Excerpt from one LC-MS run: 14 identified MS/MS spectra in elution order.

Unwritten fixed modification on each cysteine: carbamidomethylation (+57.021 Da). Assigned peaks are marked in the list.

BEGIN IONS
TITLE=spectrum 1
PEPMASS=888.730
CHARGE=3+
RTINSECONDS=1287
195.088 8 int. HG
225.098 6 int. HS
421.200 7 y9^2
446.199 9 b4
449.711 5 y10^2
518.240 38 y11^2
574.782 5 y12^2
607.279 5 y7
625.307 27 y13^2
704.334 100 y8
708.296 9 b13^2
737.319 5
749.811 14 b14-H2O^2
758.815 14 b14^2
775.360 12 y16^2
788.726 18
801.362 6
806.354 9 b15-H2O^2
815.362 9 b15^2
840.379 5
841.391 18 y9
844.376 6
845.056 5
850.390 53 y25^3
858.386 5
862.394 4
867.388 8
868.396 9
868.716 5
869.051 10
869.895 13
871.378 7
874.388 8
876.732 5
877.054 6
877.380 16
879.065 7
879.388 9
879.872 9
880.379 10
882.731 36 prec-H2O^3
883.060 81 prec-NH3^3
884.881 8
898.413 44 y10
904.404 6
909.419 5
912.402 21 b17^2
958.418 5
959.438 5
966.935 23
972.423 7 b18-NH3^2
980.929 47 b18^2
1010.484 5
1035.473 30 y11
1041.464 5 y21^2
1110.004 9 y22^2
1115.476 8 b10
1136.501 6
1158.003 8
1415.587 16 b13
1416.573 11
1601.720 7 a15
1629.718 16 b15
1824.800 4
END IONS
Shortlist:
#1 DSSRHSTSQEGQDTIHGHPGSSSGGR: 0.90
PTMs: none; Intensity explained: 72%; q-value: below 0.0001

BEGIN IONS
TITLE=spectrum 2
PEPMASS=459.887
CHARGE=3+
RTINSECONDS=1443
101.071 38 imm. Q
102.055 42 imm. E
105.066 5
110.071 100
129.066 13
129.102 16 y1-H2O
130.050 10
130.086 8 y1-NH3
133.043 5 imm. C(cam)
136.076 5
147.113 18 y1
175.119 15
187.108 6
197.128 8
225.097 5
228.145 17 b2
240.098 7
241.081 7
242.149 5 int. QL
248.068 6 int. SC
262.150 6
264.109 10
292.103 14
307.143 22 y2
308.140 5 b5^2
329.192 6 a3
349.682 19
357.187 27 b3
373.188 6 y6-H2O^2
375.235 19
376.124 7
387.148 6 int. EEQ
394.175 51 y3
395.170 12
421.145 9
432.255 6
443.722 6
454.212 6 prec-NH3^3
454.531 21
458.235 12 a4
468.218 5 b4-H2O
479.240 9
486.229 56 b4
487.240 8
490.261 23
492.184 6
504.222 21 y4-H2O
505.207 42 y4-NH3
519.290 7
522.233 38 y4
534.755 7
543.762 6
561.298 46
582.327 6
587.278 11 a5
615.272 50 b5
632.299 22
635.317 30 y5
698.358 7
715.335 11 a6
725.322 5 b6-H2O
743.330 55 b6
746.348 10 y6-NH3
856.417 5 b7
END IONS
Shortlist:
#1 RAEEEQLQSCK: 0.99
PTMs: only the fixed ones; Intensity explained: 58%; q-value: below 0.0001

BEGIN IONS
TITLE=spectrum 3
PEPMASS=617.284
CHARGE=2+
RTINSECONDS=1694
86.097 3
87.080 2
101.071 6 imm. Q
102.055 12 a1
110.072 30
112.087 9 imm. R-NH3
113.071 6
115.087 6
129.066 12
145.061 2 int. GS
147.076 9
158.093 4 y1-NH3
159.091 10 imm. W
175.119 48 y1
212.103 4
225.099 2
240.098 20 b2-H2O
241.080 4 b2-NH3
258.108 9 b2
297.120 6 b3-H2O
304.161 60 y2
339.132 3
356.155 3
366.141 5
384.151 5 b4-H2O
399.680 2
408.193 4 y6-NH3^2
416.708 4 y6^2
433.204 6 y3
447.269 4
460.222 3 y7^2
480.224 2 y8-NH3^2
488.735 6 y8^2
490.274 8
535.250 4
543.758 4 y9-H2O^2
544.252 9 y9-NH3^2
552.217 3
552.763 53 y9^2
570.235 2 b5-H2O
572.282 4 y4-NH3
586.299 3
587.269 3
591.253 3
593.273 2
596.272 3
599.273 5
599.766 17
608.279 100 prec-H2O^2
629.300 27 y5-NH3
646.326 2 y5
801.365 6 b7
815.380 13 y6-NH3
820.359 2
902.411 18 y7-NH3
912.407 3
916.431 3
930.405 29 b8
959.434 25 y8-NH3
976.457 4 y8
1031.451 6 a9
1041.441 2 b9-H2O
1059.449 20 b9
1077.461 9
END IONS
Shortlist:
#1 EQGSWGREER: 0.99
PTMs: none; Intensity explained: 77%; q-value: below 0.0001

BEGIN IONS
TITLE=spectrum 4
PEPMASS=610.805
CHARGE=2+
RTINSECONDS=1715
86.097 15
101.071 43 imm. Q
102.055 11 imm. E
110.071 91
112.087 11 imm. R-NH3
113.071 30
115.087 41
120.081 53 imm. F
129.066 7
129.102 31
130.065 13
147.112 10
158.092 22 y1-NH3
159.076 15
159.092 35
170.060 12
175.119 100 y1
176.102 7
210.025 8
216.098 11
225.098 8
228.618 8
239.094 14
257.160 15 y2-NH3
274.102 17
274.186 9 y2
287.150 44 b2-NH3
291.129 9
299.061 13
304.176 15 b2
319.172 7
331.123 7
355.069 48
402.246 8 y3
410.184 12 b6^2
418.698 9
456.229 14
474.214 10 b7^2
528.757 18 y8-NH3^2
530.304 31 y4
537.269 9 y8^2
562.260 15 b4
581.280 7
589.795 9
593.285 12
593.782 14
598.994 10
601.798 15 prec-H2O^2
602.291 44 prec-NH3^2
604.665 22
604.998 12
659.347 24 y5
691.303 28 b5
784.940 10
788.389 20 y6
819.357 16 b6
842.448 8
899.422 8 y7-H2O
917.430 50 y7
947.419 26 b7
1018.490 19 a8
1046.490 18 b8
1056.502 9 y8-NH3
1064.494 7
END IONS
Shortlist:
#1 FREEEQQVR: 0.99
PTMs: none; Intensity explained: 54%; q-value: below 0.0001

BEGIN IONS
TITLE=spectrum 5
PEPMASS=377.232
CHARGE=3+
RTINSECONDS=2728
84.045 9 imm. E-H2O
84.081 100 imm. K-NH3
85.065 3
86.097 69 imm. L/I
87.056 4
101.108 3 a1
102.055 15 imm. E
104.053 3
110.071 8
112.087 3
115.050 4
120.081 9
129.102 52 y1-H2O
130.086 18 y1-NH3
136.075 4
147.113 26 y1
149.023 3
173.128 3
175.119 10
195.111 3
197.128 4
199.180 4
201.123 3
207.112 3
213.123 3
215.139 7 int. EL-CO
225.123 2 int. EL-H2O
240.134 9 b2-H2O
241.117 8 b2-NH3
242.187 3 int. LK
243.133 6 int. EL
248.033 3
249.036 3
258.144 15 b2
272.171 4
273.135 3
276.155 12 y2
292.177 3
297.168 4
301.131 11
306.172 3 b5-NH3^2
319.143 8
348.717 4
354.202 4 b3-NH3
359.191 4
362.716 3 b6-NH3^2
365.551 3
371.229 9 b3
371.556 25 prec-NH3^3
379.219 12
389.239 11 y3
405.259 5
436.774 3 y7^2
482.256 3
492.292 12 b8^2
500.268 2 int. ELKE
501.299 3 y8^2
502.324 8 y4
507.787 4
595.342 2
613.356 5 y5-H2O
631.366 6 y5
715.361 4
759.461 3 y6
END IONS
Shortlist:
#1 KELKELLEK: 0.99
PTMs: none; Intensity explained: 75%; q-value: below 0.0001

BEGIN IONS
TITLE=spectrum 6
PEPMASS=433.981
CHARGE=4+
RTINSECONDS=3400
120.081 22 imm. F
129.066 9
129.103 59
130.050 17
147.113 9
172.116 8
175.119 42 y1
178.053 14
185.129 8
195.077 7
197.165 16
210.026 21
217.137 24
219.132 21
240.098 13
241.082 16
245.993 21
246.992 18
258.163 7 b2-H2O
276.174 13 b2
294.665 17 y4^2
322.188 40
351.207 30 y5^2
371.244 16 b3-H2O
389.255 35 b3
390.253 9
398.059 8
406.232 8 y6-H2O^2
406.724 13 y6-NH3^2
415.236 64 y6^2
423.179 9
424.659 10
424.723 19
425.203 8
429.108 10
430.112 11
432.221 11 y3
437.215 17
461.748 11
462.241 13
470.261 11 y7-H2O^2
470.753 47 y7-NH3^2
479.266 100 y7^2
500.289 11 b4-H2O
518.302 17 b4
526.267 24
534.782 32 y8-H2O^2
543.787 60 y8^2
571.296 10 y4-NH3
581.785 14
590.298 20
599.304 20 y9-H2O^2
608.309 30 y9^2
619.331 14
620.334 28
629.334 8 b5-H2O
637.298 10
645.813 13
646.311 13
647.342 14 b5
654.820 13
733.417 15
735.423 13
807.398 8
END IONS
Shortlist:
#1 KFLEEEQQLRQER: 0.99
PTMs: none; Intensity explained: 50%; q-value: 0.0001

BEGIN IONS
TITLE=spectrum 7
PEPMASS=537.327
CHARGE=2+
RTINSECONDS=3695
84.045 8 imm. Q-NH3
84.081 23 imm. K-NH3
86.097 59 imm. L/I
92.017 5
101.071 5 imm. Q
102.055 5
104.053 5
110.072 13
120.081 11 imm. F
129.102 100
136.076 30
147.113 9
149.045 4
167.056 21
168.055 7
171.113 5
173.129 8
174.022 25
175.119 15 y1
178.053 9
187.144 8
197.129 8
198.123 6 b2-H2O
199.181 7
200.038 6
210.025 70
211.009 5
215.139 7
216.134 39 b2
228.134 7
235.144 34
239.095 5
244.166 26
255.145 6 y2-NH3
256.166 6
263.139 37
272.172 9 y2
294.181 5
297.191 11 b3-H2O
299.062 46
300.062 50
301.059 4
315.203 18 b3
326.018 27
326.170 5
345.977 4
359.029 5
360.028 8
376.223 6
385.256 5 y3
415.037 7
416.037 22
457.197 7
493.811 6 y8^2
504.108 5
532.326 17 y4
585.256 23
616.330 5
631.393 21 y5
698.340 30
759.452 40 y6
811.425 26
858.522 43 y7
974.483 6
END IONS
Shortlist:
#1 SKVQVFLPR: 0.99
PTMs: none; Intensity explained: 31%; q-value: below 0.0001

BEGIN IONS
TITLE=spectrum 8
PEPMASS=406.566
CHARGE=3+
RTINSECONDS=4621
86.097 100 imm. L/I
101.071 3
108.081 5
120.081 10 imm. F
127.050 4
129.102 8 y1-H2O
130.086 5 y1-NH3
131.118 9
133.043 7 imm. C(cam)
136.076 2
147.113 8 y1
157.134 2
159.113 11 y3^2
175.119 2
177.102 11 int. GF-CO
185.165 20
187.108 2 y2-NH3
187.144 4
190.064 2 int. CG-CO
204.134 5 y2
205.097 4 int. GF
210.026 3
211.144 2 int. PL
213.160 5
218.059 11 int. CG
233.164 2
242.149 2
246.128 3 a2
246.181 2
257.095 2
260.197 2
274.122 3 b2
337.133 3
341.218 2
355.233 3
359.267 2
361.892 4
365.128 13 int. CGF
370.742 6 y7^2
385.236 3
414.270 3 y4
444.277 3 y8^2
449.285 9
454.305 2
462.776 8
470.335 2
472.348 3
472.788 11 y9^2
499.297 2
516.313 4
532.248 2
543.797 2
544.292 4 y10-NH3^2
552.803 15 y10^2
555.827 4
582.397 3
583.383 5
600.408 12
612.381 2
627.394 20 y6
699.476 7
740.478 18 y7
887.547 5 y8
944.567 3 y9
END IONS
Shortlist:
#1 ICGFLGRPLGK: 0.99
PTMs: only the fixed ones; Intensity explained: 66%; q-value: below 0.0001
Looks chimeric with: LVQLLVK [z=2] - b2 213.160, y2 246.181, b3 341.218, y3 359.267, b4 454.305, y4 472.348, y5 600.408, y6 699.476

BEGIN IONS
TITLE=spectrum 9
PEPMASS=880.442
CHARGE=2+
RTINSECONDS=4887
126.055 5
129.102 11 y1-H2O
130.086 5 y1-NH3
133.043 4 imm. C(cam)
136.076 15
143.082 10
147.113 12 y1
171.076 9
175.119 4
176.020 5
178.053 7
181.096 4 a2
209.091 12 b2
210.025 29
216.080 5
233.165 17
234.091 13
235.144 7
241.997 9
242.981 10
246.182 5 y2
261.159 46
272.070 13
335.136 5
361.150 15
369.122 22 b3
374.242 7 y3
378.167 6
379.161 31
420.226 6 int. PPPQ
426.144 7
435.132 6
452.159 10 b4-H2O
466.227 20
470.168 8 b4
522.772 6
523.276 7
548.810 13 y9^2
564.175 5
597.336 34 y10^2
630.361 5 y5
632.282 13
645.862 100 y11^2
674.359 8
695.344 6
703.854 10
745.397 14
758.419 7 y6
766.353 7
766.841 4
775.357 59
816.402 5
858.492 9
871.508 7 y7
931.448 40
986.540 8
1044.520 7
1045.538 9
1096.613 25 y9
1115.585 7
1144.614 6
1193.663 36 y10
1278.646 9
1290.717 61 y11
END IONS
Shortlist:
#1 (pyro)-QPCTPPPQLQQQQVK: 0.99
PTMs: cyclisation to pyroglutamate on the N-terminus; Intensity explained: 43%; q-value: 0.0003

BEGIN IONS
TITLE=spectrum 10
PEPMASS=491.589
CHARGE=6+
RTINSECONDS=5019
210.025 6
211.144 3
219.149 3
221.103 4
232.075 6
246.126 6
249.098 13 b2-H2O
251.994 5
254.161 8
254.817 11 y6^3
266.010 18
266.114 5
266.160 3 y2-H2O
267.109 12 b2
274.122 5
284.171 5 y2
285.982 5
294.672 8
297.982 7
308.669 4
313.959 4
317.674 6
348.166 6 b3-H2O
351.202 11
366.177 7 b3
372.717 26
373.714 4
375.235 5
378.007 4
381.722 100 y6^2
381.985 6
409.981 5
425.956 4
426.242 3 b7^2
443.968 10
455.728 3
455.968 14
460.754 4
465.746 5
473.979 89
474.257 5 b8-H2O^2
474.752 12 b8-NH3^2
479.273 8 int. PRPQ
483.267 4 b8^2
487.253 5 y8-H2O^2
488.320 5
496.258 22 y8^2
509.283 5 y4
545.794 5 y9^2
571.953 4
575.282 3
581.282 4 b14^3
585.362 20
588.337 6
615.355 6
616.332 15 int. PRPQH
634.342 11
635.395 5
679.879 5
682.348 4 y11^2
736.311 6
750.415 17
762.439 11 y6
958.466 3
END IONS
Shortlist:
#1 EHVKPLFNMEDKICLVNDPRPQHK: 0.90
PTMs: only the fixed ones; Intensity explained: 40%; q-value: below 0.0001

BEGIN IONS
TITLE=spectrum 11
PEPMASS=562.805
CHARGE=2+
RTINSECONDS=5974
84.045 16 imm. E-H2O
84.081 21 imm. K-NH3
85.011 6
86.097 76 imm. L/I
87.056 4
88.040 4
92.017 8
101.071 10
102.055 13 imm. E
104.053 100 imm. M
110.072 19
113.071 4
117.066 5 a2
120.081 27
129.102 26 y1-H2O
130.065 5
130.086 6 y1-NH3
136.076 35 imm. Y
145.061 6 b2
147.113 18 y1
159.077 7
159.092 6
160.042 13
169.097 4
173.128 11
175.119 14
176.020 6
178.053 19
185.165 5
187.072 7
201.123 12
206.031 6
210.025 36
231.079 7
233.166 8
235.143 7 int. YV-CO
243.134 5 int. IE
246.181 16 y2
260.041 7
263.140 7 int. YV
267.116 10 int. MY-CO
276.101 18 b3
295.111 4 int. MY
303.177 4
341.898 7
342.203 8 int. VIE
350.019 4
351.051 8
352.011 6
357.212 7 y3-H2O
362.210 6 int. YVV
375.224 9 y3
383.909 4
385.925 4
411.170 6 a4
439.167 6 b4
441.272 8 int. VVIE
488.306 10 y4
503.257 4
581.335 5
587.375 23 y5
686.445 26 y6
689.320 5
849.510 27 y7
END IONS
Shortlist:
#1 SGMYVVIEVK: 0.99
PTMs: none; Intensity explained: 63%; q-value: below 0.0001

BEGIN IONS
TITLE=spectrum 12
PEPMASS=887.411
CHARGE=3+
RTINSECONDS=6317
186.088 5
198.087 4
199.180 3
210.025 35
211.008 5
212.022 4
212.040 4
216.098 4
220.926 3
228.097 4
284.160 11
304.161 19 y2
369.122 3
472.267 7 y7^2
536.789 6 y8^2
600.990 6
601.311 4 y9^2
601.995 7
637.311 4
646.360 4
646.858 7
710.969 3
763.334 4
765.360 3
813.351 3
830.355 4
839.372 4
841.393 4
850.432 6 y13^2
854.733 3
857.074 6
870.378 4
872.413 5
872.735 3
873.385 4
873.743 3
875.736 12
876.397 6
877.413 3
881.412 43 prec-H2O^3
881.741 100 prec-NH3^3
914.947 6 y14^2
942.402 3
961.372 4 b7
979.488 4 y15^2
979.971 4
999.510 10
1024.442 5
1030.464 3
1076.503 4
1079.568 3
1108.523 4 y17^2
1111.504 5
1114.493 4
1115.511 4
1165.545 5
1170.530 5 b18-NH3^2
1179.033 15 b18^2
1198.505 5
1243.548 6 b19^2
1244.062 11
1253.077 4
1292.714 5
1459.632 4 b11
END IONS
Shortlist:
#1 QCREEEELQQEEEQLLREER: 0.90
PTMs: only the fixed ones; Intensity explained: 47%; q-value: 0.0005

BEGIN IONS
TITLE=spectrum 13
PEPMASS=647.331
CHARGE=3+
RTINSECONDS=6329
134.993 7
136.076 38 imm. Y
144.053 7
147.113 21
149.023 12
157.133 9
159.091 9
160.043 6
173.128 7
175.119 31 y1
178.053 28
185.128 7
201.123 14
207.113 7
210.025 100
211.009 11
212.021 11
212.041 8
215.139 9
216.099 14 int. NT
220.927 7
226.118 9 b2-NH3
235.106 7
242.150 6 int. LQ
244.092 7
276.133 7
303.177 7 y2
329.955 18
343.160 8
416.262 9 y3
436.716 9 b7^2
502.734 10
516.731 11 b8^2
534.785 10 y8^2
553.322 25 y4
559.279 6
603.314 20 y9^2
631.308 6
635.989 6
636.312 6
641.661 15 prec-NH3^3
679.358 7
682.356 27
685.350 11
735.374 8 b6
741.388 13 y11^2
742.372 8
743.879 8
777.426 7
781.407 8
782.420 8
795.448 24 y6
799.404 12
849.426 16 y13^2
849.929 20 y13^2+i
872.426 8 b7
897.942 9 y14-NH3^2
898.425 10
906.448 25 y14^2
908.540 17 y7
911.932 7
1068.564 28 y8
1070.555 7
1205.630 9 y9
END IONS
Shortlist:
#1 KNTDLYHCLLEHLQR: 0.99
PTMs: only the fixed ones; Intensity explained: 44%; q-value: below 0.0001

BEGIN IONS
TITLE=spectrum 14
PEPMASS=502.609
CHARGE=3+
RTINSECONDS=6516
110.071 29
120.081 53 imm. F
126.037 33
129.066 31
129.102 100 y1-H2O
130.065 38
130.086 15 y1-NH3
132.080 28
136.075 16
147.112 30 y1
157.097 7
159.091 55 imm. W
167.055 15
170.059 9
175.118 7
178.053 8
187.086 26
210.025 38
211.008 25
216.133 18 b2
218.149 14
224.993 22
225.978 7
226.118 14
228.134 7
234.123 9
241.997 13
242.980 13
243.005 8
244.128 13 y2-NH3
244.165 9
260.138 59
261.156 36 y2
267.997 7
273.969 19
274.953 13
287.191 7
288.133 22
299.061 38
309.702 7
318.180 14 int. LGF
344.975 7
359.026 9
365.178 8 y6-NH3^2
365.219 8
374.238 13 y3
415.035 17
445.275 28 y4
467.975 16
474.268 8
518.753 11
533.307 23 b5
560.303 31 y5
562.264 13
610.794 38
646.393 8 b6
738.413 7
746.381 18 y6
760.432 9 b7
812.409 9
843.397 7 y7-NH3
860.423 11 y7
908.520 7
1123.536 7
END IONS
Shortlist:
#1 SKLGFINWDAINK: 0.99
PTMs: none; Intensity explained: 39%; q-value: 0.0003

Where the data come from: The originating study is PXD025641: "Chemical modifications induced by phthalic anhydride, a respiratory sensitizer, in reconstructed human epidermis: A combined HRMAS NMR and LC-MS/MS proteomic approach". Sample from Homo sapiens. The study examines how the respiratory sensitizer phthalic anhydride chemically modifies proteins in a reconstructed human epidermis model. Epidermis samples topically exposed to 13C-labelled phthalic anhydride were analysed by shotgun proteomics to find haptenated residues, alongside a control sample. Experimental condition: material: reconstructed human epidermis. Peptides were produced with trypsin as the protease. Which instrument? Q Exactive HF.